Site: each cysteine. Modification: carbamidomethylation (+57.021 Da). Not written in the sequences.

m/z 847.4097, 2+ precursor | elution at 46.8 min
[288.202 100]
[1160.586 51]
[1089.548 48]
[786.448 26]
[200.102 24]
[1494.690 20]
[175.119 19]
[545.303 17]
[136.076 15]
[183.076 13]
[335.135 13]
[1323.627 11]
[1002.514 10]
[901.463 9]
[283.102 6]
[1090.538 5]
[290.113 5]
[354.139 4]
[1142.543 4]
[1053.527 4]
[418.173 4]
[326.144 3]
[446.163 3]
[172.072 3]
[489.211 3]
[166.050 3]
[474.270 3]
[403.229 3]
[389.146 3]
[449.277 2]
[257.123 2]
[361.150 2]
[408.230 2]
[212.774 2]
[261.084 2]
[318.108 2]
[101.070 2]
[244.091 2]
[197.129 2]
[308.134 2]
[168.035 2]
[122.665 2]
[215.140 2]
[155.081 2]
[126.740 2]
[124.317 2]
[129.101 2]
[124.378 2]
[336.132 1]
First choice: AQGNYASTDQIAADIR (confidence 99%)
Modified residues: none
Precursor error: -1.1 ppm
Bonds covered: 12 of 15
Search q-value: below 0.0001
Precursor neutral mass: 1692.805 Da
Stretches of unproven order: A1-Q2, N4-Y5, Q10-I11
Annotation:
- 175.119: y1
- 288.202: y2
- 403.229: y3
- 474.270: y4
- 545.303: y5
- 786.448: y7
- 901.463: y8
- 1002.514: y9
- 1089.548: y10
- 1160.586: y11
- 200.102: b2
- 257.123: b3
- 183.076: b2-NH3
- 354.139: b4-NH3
- 172.072: internal GN
- 244.091: internal DQ
- 335.135: internal GNY
- 101.070: imm Q
- 136.076: imm Y

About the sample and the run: The sample: material: cell pellet. Digested with trypsin. The measurements were made on Q Exactive.